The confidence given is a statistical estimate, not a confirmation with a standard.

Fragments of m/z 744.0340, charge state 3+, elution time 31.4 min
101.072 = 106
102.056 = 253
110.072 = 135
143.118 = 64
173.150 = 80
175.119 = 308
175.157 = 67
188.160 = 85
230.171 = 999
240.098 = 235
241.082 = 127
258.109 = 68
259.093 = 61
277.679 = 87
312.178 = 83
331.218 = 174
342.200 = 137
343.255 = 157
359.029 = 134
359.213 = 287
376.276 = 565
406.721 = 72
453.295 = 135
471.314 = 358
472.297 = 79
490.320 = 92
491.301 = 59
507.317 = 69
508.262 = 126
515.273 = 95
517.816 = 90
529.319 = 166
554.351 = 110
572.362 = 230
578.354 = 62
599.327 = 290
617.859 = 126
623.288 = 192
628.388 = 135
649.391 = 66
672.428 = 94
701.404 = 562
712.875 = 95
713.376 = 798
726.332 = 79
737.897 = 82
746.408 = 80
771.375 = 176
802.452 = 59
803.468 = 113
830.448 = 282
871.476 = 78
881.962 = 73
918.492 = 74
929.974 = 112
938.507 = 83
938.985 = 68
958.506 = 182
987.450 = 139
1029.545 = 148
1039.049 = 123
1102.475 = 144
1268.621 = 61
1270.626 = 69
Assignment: [TMT6plex]-LQTEEQAVDSEGDSSLHR
Reliability: 99%
Mods: a TMT 6/10/11-plex tag on the N-terminus | Chemical formula: C88[13C]4H149N26[15N]O37 | Theoretical neutral mass: 2229.0712 Da | Error: +4.0 ppm | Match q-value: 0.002 | Protein match: Endosomal/lysosomal proton channel TMEM175 (Tmem175, Q9CXY1) | Protein positions: 4-21 | Protein's organism: Mus musculus
Annotated peaks: 230.171 whole tag; 701.404 b(4); 471.314 b(2); 175.119 y(1); 599.327 y(5); 830.448 b(5); 102.056 immonium E; 572.362 b(3); 958.506 b(6); 771.375 y(7); 343.255 b(1); 1029.545 b(7); 1102.475 y(10); 987.450 y(9); 110.072 immonium H; 554.351 b(3)-H2O; 101.072 immonium Q; 312.178 y(2); 802.452 a(5)

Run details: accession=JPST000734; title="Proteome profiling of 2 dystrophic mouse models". In terms of species, the sample is from Mus musculus. Recorded for this sample: strain: C57BL/6 background; material: tibialis anterior muscle; health: mixed: healthy and Duchenne muscular dystrophy models; multiplexed genotypes: wild type, mdx, mdx52 (3 mice each); fraction: IEF fraction 25. The digest was prepared with trypsin. Spectra from Q Exactive, fragmentation method HCD.